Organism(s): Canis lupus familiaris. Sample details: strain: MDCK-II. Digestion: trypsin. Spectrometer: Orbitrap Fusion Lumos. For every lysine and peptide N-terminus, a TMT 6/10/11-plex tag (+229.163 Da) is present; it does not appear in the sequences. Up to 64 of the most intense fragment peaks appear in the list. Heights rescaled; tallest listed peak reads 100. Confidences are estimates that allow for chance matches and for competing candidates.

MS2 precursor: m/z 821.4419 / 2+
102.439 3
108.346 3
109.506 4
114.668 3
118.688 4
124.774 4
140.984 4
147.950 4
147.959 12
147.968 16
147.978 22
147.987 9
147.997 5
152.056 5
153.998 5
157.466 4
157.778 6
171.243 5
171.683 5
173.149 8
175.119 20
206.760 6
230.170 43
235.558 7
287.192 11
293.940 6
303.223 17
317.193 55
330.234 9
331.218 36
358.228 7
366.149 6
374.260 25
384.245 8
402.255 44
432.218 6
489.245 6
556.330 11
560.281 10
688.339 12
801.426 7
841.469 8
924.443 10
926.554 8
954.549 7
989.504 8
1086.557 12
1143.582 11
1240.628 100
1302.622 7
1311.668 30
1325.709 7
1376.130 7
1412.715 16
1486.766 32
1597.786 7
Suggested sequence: TAPGPSTLQAGDAAR
ID confidence: near certain, 99%
Mods: only the fixed ones | Chemical formula: C66[13C]4H117N20[15N]O24 | Cleavages seen: 12 of 14 | Protein's organism: Canis lupus | Measured neutral mass: 1640.869 Da | Order taken from the database: S6-T7
Fragment assignments:
y(13) 1240.628
y(3) 317.193
b(2) 402.255
intact tag 230.170
b(1) 331.218
y(14) 1311.668
a(2) 374.260
y(1) 175.119
a(1) 303.223
y(11) 1086.557
y(7) 688.339
b(4) 556.330
y(12) 1143.582
y(6) 560.281
b(7) 841.469
y(10) 989.504
a(8) 926.554
b(2)-H2O 384.245
y(8) 801.426
b(8) 954.549
b(12) 1325.709
y(5) 489.245
y(4) 432.218